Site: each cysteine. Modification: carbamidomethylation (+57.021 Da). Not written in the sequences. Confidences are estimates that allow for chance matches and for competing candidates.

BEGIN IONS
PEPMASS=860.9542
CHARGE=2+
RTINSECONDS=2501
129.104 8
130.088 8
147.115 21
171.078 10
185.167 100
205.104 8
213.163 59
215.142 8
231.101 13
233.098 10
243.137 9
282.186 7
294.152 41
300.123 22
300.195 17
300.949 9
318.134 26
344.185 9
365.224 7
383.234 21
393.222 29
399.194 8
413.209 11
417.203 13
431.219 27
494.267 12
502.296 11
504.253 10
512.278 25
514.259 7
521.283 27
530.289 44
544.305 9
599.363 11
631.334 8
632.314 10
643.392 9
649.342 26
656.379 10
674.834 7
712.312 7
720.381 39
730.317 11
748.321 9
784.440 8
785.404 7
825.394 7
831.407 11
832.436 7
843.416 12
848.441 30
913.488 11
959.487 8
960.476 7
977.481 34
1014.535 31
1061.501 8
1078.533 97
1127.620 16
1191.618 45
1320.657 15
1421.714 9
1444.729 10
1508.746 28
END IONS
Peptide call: VISTEITEQAQQVM(+15.99)K
Probability correct: 99%
Close rivals: -
Modifications: oxidation on M14; Calculated mass: 1719.8713 Da; Share of listed intensity explained: 81%; Bonds covered: 13 of 14; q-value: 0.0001; Species: Carnobacterium maltaromaticum
Fragment annotation:
147.115  y1
294.152  y2
393.222  y3
521.283  y4
649.342  y5
720.381  y6
848.441  y7
977.481  y8
1078.533  y9
1191.618  y10
1320.657  y11
1421.714  y12
1508.746  y13
213.163  b2
300.195  b3
530.289  b5
129.104  y1-H2O
130.088  y1-NH3
504.253  y4-NH3
632.314  y5-NH3
656.379  y6-CH4SO
784.440  y7-CH4SO
831.407  y7-NH3
913.488  y8-CH4SO
1014.535  y9-CH4SO
1061.501  y9-NH3
1127.620  y10-CH4SO
282.186  b3-H2O
383.234  b4-H2O
512.278  b5-H2O
185.167  a2
502.296  a5
215.142  int. IT
231.101  int. TE
243.137  int. EI
300.123  int. STE-H2O
318.134  int. STE
344.185  int. TEI
431.219  int. ISTE

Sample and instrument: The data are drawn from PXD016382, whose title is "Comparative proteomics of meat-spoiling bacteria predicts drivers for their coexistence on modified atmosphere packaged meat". Digestion was done with trypsin. The instrument in this experiment was Q Exactive HF-X; ions were fragmented by HCD.